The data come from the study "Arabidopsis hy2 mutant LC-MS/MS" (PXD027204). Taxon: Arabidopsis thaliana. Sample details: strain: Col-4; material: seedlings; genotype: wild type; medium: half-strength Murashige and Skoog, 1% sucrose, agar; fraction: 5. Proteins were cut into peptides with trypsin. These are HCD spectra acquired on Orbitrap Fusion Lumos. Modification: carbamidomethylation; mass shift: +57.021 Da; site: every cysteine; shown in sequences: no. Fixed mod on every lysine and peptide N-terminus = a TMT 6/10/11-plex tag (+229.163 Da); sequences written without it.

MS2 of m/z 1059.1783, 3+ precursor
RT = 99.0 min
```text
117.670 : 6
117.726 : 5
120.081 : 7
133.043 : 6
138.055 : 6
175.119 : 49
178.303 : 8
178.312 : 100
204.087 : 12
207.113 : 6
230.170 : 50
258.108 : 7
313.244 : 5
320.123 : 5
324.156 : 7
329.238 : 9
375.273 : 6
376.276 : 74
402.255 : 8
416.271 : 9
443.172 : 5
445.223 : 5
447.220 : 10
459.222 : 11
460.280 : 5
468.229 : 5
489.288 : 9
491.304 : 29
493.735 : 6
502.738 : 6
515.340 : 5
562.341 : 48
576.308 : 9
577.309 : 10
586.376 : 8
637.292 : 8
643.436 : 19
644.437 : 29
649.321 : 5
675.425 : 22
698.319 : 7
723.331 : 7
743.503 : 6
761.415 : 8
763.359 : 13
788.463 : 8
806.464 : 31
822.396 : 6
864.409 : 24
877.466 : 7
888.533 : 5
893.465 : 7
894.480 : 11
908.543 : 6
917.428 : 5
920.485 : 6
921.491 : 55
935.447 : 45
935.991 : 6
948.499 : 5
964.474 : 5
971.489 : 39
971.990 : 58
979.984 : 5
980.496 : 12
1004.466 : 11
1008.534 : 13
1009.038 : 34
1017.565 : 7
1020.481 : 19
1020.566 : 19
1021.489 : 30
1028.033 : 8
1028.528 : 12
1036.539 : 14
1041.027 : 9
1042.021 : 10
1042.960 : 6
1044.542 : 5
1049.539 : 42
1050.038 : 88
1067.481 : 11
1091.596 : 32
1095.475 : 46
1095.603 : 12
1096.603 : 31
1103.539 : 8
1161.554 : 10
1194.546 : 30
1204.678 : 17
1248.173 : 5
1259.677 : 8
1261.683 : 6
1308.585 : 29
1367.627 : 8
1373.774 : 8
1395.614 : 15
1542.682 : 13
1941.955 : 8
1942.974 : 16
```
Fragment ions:
120.081 → imm. F
133.043 → imm. C(cam)
230.170 → cleaved tag
320.123 → FGD internal
376.276 → y1
402.255 → b2
489.288 → b3
491.304 → y2
562.341 → y3
649.321 → b4
675.425 → y4
763.359 → b6
806.464 → y5
864.409 → b7
917.428 → b8-H2O
921.491 → y6
935.447 → b8
1020.566 → y7
1041.027 → y17^2
1067.481 → a9
1091.596 → y8
1095.475 → b9
1194.546 → b10
1204.678 → y9
1308.585 → b11
1367.627 → a12
1395.614 → b12
1542.682 → b13
Proposed sequence: TASCGGTACVNSFGDEQLAVDMLADK
ID confidence: 99%
Other contenders: none in contention
Elemental formula: C126[13C]8H217N33[15N]2O47S3 | Mass error: +2.9 ppm | Matched intensity: 40% | Cleavages seen: 20 of 25 | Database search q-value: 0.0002 | Residues whose order the peaks leave open: T1-A2, G14-Q17